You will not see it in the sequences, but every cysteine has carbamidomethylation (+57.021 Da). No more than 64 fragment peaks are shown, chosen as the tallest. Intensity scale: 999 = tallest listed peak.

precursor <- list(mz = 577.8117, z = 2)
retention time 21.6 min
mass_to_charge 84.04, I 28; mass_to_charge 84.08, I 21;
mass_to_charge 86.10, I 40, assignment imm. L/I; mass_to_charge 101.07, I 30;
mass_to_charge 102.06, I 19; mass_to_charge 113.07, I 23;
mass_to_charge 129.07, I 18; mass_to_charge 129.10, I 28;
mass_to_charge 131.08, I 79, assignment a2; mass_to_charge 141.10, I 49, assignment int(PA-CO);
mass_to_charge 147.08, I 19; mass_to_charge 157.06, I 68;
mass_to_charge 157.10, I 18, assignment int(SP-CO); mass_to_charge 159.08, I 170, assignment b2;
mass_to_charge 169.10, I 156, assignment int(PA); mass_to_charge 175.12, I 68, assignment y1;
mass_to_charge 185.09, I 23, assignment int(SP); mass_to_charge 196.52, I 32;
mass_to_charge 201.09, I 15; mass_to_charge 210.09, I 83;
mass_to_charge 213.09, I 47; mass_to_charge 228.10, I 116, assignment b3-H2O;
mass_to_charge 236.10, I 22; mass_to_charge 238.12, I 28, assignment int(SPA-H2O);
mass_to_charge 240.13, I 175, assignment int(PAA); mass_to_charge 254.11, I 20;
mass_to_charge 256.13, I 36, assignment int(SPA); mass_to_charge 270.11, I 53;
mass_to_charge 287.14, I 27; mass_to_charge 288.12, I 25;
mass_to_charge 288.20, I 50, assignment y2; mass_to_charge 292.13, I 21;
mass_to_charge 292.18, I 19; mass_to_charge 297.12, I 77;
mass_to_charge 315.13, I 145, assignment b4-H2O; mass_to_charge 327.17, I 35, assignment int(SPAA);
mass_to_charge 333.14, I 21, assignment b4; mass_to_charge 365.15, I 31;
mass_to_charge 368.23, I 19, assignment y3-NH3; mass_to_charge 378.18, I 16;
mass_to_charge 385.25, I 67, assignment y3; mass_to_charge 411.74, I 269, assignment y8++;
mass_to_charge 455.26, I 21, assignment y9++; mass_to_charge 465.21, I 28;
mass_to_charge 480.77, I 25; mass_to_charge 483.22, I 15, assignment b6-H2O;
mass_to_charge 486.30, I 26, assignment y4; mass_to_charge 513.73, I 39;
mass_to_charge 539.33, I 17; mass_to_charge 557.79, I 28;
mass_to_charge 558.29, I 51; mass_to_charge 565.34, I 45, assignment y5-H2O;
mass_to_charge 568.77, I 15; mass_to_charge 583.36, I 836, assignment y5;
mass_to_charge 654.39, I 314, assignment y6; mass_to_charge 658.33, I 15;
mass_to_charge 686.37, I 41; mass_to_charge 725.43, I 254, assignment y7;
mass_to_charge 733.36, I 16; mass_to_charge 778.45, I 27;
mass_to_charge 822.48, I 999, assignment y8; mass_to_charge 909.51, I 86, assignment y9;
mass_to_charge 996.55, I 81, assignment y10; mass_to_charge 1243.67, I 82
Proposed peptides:
* ASSSPAAPTPLR: 99%
Modifications: none
Precursor mass error: -0.3 ppm
Intensity explained: 79%
Backbone bonds with an ion: 10 of 11
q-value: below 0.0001
Organism: Sordaria macrospora
Order not shown by the fragments: A1-S2

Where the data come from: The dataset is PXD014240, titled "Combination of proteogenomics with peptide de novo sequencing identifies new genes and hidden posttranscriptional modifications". Sampled organism(s): Sordaria macrospora. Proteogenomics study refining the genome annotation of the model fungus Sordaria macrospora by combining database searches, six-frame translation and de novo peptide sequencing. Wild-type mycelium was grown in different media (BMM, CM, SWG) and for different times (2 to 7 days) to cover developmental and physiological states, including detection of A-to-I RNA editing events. For digestion, trypsin was used.